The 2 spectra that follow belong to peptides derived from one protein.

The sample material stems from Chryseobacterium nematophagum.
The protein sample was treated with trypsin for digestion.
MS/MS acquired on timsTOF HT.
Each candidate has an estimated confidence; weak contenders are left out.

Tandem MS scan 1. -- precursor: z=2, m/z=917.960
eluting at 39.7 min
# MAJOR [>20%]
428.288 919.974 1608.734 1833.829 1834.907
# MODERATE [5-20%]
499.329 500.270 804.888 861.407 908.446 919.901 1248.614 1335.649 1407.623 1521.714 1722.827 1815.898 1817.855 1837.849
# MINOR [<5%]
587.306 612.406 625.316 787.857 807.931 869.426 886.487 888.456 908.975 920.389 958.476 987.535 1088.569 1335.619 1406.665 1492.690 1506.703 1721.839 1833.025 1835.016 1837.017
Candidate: ILSN(+0.98)ASC(+57.02)TTNC(+57.02)LAPLAK
Certainty: 99%
Annotation:
y4	428.288
y5	499.329
b5	500.270
b6	587.306
y6	612.406
y16²⁺	861.407
y8	886.487
y9	987.535
y10	1088.569
y11	1248.614
y12	1335.649
y13	1406.665
b13	1407.623
y14	1521.714
y15	1608.734
y16	1721.839
parent	1834.907

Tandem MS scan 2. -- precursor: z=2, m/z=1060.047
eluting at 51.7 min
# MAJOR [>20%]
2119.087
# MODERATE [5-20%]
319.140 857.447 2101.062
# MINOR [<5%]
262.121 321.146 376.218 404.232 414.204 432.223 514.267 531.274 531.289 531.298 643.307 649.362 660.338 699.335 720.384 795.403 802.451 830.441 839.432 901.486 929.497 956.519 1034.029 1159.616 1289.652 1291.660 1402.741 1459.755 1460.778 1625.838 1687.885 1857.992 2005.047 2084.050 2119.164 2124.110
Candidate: NFGIVEGLMTTVHATTATQK
Certainty: 99%
Annotation:
b2	262.121
b3	319.140
y3	376.218
a4	404.232
b4	432.223
b5-NH3	514.267
y5-NH3	531.274
b5	531.289
b6-NH3	643.307
y6	649.362
b6	660.338
b7-H2O	699.335
y7	720.384
a8	802.451
b8	830.441
y8-H2O	839.432
y8	857.447
y18²⁺	929.497
y9	956.519
y12	1289.652
y13	1402.741
y14	1459.755
y16	1687.885
y18	1857.992
y19	2005.047
parent	2119.087

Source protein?
Glyceraldehyde-3-phosphate dehydrogenase (gap, A0A3M7L5I1).

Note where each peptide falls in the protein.
ILSNASCTTNCLAPLAK (146-162), NFGIVEGLMTTVHATTATQK (167-186).

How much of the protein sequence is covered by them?
37 out of 334 residues (11%).